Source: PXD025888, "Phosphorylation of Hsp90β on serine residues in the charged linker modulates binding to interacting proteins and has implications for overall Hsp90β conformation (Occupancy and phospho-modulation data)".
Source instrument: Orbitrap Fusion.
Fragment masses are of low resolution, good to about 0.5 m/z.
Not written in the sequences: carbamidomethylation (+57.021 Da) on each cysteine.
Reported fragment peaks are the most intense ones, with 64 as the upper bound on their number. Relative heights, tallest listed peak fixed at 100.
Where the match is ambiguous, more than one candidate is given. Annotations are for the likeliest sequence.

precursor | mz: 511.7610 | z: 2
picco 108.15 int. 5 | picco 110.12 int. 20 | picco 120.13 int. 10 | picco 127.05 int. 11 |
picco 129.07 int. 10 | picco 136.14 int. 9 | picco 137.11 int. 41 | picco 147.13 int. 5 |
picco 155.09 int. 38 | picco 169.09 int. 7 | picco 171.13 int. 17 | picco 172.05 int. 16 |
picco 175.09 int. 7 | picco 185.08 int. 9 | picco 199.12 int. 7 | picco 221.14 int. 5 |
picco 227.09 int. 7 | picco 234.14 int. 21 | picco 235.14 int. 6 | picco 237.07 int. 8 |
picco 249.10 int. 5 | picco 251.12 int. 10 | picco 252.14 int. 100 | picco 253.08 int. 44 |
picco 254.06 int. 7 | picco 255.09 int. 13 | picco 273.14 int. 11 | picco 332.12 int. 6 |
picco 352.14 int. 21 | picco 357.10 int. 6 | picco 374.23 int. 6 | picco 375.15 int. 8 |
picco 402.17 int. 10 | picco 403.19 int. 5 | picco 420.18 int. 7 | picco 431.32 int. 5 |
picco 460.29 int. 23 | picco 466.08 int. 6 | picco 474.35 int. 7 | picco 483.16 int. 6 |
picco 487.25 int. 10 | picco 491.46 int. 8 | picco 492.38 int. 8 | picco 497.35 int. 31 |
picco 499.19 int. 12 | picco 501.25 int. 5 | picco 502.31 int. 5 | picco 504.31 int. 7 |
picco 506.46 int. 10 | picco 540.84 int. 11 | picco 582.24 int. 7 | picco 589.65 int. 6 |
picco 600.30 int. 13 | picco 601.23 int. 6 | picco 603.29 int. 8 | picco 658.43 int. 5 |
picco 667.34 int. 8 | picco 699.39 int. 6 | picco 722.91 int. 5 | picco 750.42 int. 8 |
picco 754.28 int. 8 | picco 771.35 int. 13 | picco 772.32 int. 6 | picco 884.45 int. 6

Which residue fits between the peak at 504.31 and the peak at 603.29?
The spacing of 98.98 matches valine (V), whose residue mass is 99.07.

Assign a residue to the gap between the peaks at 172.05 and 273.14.
Taking the difference yields 101.09, in agreement with threonine (T), residue mass 101.05.

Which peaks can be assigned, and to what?
imm(H) (110.12); imm(F) (120.13); y1-H2O (137.11); y1 (155.09); b2 (172.05); y2-H2O (234.14); y2 (252.14); b3-H2O (255.09); b3 (273.14); b4-H2O (402.17); b4 (420.18); y4-NH3 (487.25); b5-H2O (501.25); y4 (504.31); y5 (603.29); y6 (750.42); b7-NH3 (754.28); b7 (771.35); b7 isotope (772.32)

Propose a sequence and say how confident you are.
1. GNTFVHDPK[Label:13C(6)15N(2)] - confident

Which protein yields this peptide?
DNA repair protein RAD50 (RAD50, Q92878), residues 63 to 71.

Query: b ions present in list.
b2, b3, b4 and b7.

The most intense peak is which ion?
m/z 252.14 represents y2, namely the last 2 residues (PK), charge 1+.

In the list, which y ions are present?
y1, y2, y4, y5 and y6.